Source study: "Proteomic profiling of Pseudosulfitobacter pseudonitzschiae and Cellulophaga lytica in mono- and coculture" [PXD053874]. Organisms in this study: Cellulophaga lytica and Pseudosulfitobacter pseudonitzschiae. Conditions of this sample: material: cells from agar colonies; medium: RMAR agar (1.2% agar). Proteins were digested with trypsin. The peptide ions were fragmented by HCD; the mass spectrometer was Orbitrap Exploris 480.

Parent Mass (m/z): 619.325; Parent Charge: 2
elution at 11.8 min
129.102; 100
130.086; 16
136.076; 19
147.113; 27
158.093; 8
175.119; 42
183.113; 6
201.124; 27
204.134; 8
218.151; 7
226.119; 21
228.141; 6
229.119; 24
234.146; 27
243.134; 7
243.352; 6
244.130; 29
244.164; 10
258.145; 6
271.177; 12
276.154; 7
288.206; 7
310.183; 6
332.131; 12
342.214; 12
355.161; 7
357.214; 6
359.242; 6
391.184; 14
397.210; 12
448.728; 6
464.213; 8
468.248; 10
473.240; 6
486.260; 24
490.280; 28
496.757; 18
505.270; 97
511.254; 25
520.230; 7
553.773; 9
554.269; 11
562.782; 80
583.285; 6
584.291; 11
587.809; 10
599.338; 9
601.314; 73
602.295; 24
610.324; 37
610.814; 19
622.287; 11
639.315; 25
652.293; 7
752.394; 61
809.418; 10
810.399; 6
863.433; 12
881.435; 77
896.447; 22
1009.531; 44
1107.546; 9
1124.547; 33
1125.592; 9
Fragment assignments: y1 +K (147.113), y2 +S (234.146), y3 +Y (397.210), y4 +N (511.254), y5 +Q (639.315), y6 +L (752.394), y7 +E (881.435), y8 +K (1009.531), y8++ (505.270), y9 +D (1124.547), y9++ (562.782), b2 +ID (229.119), b3 +K (357.214), b4 +E (486.260), b5 +L (599.338), y1-H2O (129.102), y1-NH3 (130.086), y5-NH3 (622.287), y7-H2O (863.433), y8-NH3++ (496.757), y9-NH3 (1107.546), y9-H2O++ (553.773), y9-NH3++ (554.269), b4-H2O (468.248), a2 (201.124), precursor-H2O++ (610.324), precursor-NH3++ (610.814), EL internal (243.134), DK internal (244.130), KE internal (258.145), immonium Y (136.076)
Peptide matches: {"IDKELQNYSK": "99%"}
Calculated mass: 1236.6350 Da; Intensity explained: 68%; Backbone bonds with an ion: 9 of 9; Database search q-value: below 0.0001; Source protein: Outer membrane assembly lipoprotein YfiO (Celly_3293, F0RF93); Taxon: Cellulophaga lytica; Order not fixed by the main ion series: none